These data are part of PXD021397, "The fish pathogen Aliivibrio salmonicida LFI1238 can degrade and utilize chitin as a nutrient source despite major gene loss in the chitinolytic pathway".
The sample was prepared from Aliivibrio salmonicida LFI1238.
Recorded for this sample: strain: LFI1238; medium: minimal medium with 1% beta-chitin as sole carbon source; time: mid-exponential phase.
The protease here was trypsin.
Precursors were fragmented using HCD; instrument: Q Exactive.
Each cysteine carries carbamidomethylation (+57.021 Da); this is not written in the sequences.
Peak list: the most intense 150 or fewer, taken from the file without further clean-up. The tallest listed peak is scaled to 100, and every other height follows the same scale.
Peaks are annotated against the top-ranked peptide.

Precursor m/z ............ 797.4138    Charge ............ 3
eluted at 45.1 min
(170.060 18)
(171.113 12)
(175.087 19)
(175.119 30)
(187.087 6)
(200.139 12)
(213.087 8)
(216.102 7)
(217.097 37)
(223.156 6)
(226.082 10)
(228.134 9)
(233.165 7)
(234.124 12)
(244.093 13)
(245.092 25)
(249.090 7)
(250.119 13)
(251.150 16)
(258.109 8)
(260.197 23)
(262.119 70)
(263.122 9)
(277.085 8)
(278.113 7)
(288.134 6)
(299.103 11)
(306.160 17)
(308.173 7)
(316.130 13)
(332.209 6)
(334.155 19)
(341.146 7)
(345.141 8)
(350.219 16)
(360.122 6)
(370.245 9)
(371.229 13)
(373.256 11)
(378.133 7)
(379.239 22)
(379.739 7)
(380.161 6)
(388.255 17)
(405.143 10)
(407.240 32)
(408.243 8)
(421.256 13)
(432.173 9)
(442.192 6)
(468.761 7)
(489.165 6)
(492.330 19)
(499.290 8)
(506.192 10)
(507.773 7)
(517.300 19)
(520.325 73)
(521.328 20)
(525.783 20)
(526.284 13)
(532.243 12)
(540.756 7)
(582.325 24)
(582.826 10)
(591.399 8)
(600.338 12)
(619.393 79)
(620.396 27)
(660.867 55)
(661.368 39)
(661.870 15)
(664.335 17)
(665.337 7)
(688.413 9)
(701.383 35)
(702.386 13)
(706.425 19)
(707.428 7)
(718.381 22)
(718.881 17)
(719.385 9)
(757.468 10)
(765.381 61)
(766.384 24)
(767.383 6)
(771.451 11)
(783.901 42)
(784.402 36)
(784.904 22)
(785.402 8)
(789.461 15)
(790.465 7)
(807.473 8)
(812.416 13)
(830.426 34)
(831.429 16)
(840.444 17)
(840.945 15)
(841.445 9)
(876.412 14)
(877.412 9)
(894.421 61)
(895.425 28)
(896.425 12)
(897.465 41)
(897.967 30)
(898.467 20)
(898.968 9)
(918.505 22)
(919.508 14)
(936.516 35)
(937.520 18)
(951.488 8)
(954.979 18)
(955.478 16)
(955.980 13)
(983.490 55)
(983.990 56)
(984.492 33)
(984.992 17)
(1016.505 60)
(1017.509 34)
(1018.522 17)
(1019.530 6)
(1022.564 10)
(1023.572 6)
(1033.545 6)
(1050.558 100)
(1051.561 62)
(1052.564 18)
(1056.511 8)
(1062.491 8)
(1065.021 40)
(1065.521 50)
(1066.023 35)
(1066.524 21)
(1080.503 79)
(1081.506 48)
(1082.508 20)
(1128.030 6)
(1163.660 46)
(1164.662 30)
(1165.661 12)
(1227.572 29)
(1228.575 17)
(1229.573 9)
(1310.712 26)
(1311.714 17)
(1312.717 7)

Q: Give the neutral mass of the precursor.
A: Using (m/z − 1.00728) × 3, the mass is 2389.220 Da.

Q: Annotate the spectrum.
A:
ion	m/z
b2	171.113
internal NL-CO	200.139
internal HL-CO	223.156
internal EN-H2O	226.082
internal NL	228.134
internal EN	244.093
internal TM[Oxidation]	249.090
internal HL	251.150
internal EQ	258.109
y2	260.197
internal M[Oxidation]E	277.085
internal WE-CO	288.134
internal FW-CO	306.160
internal AVH	308.173
internal WE	316.130
internal FW	334.155
internal TEN	345.141
internal VHL	350.219
internal ETM[Oxidation]-H2O	360.122
y3-H2O	370.245
y3-NH3	371.229
internal ETM[Oxidation]	378.133
y3	388.255
internal M[Oxidation]EQ	405.143
b4	407.240
b4 iso1	408.243
internal AVHL	421.256
internal STEN	432.173
b9^2	468.761
a5	492.330
y4-H2O	499.290
internal TM[Oxidation]EQ	506.192
y4	517.300
b5	520.325
b5 iso1	521.328
b10^2	525.783
b10^2 iso1	526.284
y8-NH3^2	532.243
y8^2	540.756
b11^2	582.325
b11^2 iso1	582.826
a6	591.399
y5-CH4SO	600.338
b6	619.393
b6 iso1	620.396
y5	664.335
y5 iso1	665.337
b7-H2O	688.413
y6-CH4SO	701.383
y6-CH4SO iso1	702.386
b7	706.425
b7 iso1	707.428
y6	765.381
y6 iso1	766.384
y6 iso2	767.383
b8-H2O	789.461
b8-H2O iso1	790.465
b8	807.473
y7-CH4SO	830.426
y7-CH4SO iso1	831.429
y7-H2O	876.412
y7-H2O iso1	877.412
y7	894.421
y7 iso1	895.425
y7 iso2	896.425
b9-H2O	918.505
b9-H2O iso1	919.508
b9	936.516
b9 iso1	937.520
y16-H2O^2	983.490
y16-H2O^2 iso1	983.990
y16-H2O^2 iso2	984.492
y16-H2O^2 iso3	984.992
y8-CH4SO	1016.505
y8-CH4SO iso1	1017.509
a10	1022.564
a10 iso1	1023.572
b10	1050.558
b10 iso1	1051.561
b10 iso2	1052.564
y8-H2O	1062.491
y8	1080.503
y8 iso1	1081.506
y8 iso2	1082.508
y9	1227.572
y9 iso1	1228.575
y9 iso2	1229.573
b12	1310.712
b12 iso1	1311.714
b12 iso2	1312.717

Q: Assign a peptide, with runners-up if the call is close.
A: VAVHLVSTENLFWETM[Oxidation]EQLK [0.90]

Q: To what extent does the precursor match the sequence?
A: The error is +8.7 ppm relative to the theoretical m/z of 797.4069.

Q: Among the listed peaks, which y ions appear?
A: y2, y3, y4, y5, y6, y7, y8 and y9.

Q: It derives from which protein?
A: ATP phosphoribosyltransferase (hisG, B6EJ87), residues 262 to 281.

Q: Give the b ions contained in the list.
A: b2, b4, b5, b6, b7, b8, b9, b10, b11 and b12.